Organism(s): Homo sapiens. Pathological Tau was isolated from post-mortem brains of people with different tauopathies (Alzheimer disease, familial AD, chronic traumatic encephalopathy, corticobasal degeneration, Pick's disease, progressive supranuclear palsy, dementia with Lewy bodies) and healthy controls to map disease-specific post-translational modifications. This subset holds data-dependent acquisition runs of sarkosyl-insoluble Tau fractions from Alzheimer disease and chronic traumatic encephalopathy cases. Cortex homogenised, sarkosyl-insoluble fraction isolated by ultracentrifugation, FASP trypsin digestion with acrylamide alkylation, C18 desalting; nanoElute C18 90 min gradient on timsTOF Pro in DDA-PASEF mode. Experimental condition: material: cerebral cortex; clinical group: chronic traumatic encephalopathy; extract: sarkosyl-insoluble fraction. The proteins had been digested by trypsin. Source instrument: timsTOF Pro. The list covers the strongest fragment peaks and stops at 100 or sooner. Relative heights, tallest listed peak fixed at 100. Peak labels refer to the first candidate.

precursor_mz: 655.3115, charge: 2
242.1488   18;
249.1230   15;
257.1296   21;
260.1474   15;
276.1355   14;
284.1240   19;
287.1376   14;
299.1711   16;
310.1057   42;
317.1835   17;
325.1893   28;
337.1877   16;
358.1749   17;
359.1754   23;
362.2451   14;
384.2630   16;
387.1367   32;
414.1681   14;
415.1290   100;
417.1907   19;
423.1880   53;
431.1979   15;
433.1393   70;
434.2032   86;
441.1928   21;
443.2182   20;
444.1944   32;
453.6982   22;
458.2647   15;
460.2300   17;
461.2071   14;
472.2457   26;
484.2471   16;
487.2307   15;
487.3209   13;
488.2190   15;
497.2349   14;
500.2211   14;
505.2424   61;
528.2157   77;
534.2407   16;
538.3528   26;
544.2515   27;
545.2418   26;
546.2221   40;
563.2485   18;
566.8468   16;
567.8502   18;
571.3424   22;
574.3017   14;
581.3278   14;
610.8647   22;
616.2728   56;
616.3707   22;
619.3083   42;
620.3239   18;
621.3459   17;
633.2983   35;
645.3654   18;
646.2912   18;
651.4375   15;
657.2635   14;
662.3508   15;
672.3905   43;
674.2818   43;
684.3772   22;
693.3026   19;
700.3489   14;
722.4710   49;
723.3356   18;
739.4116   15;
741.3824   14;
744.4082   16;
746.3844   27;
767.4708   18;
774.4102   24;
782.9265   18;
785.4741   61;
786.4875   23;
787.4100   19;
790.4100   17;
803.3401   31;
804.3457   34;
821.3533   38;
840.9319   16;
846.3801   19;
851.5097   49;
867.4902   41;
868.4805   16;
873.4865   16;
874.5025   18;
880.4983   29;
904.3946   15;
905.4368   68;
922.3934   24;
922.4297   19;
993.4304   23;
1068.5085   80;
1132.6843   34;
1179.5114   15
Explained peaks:
m/z 317.1835: y3 +NAL
m/z 433.1393: b3 +EEC[Propionamide]
m/z 546.2221: b4 +L
m/z 674.2818: b5 +Q
m/z 821.3533: b6 +F
m/z 922.3934: b7 +T
m/z 993.4304: b8 +A
m/z 299.1711: y3-18
m/z 472.2457: y5-17
m/z 619.3083: y6-17
m/z 746.3844: y7-18
m/z 415.1290: b3-18
m/z 528.2157: b4-18
m/z 657.2635: b5-17
m/z 803.3401: b6-18
m/z 904.3946: b7-18
m/z 646.2912: parent-18^2
m/z 287.1376: int(TAN)
m/z 358.1749: int(TANA)
m/z 434.2032: int(FTAN)
m/z 545.2418: int(EC[Propionamide]LQ)
Peptide matches:
1) EEC[Propionamide]LQFTANAL (0.99)
Molecular formula: C56H88N14O20S; Calculated mass: 1308.6020 Da; Intensity explained: 29%; Protein: Proteasome subunit beta type-6 (PSMB6, P28072); Residues: 184-194; Cleavage: one end was not made by the enzyme